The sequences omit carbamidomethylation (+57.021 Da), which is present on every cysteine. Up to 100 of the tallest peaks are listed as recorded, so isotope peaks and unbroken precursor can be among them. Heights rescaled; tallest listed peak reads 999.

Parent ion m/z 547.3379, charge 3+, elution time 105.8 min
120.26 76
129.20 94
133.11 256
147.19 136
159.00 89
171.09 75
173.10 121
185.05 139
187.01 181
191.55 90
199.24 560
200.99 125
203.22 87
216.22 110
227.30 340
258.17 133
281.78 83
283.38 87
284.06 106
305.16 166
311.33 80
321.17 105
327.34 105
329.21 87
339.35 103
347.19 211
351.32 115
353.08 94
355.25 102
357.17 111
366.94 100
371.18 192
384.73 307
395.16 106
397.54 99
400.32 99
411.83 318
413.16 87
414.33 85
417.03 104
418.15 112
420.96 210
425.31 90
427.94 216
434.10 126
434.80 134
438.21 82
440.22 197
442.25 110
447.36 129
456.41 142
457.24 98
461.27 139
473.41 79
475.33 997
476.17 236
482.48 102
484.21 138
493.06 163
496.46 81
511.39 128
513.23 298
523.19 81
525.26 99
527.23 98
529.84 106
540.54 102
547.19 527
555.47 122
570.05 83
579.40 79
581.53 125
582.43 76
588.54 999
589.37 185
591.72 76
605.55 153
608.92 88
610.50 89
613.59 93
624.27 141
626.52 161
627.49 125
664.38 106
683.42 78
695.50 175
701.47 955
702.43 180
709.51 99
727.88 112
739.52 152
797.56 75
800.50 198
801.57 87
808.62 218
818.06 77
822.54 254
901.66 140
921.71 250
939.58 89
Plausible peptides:
- LIGEAAALTVLLGASLK, probability 99%
PTMs: none; Molecular formula: C75H134N18O22; Theoretical neutral mass: 1638.9920 Da; Explained intensity: 41%; Backbone bonds with an ion: 13 of 16; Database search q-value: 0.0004
Assignments:
y1	147.19
y3	347.19
y4	418.15
y5	475.33
y6	588.54
y7	701.47
y8	800.50
y9	901.66
b2	227.30
b4	413.16
b5	484.21
b6	555.47
b7	626.52
b8	739.52
b9²⁺	420.96
b10	939.58
y7-H2O	683.42
b9-H2O²⁺	411.83
a2	199.24
y5 M+1	476.17
y6 M+1	589.37
y7 M+1	702.43
y8 M+1	801.57

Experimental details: Organism of origin: Methylorubrum extorquens PA1. Conditions of this sample: strain: PA1; material: bacterial cells. Digestion enzyme: trypsin. Tandem mass spectra were obtained on Orbitrap Fusion by means of HCD fragmentation. Fragment m/z values are accurate only to about 0.5.